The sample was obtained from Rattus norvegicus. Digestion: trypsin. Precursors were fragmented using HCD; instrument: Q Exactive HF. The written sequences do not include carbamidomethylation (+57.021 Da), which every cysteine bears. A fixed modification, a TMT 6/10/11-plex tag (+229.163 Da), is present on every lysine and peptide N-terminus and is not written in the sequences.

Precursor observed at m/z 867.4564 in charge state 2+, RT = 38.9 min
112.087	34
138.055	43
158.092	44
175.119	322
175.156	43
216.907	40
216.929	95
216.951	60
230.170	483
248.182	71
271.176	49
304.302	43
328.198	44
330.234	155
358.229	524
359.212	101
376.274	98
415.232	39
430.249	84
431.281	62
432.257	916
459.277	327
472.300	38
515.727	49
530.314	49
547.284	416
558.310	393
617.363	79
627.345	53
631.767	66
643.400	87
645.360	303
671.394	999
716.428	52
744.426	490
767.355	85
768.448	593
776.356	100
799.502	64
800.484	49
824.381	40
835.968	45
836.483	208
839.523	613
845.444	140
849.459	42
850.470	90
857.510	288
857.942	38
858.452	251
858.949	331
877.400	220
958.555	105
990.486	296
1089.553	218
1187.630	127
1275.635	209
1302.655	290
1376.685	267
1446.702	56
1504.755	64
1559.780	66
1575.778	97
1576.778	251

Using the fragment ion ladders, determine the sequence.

Charge 2+ and m/z 867.4564 put the neutral mass of the precursor at 1732.898 Da.

y series read C-terminus first; origin at water plus a proton (19.018):
y1 175.119: +156.101 = R
y(n) 432.257: +257.138 = tentatively R + T, order unknown
y(n) 547.284: +115.027 = D
y(n) 776.356: +229.072 = tentatively D + N, order unknown
y(n) 877.400: +101.044 = T
y(n) 990.486: +113.086 = L/I
y(n) 1089.553: +99.067 = V
y(n) 1275.635: +186.082 = W
y(n) 1376.685: +101.050 = T
Beyond the last y ion, up to the whole peptide (MH+): 357.22 = Q with the terminal +229.16

From a start of one proton (1.007), the b ions read from the N-terminal end:
b1 358.229: +357.222 = Q with the terminal +229.16
b2 459.277: +101.048 = T
b3 645.360: +186.083 = W
b4 744.426: +99.066 = V
b5 857.510: +113.084 = L/I
b6 958.555: +101.045 = T
b(n) 1187.630: +229.075 = tentatively D + N, order unknown
b(n) 1302.655: +115.025 = D
b(n) 1446.702: +144.047 = tentatively G + S, order unknown
b(n) 1559.780: +113.078 = L/I
End of the b ladder to MH+ - H2O: 156.11 = R

From these steps alone: QTWVLT(229.075 Da)D(144.047 Da)LR. Read L as L or I.

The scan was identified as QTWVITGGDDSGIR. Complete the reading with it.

GGD accounts for the 229.075 gap (calc. 229.070).
SG accounts for the 144.047 gap (calc. 144.053).
Its calculated mass is 1732.895 Da, and the precursor gives 1732.898.

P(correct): 0.99
Fragment ions:
m/z 112.087: imm R-NH3
m/z 158.092: y1-NH3
m/z 175.119: y1
m/z 230.170: cleaved tag
m/z 271.176: y2-NH3
m/z 328.198: y3-NH3
m/z 330.234: a1
m/z 358.229: b1
m/z 415.232: y4-NH3
m/z 431.281: a2
m/z 432.257: y4
m/z 459.277: b2
m/z 547.284: y5
m/z 617.363: a3
m/z 627.345: b3-H2O
m/z 645.360: b3
m/z 716.428: a4
m/z 744.426: b4
m/z 776.356: y8
m/z 857.510: b5
m/z 858.452: precursor-H2O 2+
m/z 858.949: precursor-NH3 2+
m/z 877.400: y9
m/z 958.555: b6
m/z 990.486: y10
m/z 1089.553: y11
m/z 1187.630: b9
m/z 1275.635: y12
m/z 1302.655: b10
m/z 1376.685: y13
m/z 1446.702: b12
m/z 1559.780: b13